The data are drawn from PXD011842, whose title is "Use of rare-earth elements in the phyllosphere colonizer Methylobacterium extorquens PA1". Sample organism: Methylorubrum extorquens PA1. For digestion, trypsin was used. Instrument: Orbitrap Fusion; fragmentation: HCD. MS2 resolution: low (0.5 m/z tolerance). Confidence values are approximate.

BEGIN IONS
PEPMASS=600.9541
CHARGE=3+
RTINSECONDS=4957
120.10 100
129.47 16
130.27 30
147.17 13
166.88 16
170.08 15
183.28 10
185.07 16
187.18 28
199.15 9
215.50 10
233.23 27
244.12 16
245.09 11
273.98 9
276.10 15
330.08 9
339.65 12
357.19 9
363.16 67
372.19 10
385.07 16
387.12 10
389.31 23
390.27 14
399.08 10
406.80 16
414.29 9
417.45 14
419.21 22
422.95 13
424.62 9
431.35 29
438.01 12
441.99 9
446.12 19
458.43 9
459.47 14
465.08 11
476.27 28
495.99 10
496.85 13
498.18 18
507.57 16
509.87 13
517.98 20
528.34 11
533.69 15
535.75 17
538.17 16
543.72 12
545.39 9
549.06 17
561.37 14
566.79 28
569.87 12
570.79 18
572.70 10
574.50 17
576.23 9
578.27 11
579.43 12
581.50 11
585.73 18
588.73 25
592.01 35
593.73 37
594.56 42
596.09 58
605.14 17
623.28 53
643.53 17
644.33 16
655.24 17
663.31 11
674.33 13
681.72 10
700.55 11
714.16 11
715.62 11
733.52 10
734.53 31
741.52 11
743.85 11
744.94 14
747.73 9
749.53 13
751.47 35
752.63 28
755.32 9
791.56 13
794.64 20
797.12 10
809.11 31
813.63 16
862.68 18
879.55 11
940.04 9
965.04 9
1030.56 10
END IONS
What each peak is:
* 147.17 = y1 +K
* 276.10 = y2 +E
* 363.16 = y3 +S
* 476.27 = y4 +L
* 751.47 = y6 +QF
* 496.85 = y8(2+) +LQ
* 561.37 = y9(2+) +E
* 623.28 = y5 or b5
* 663.31 = b11(2+) or b6-17
* 120.10 = imm F
Potential peptides:
1) EMFQSGELQQFLSEK, near certain, 99%
Calculated monoisotopic mass: 1799.8400 Da; Error: +0.3 ppm; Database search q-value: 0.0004; Species: Methylorubrum extorquens; Precursor neutral mass: 1799.840 Da; Residues whose order the peaks leave open: E1-G6, L8-Q9, Q10-F11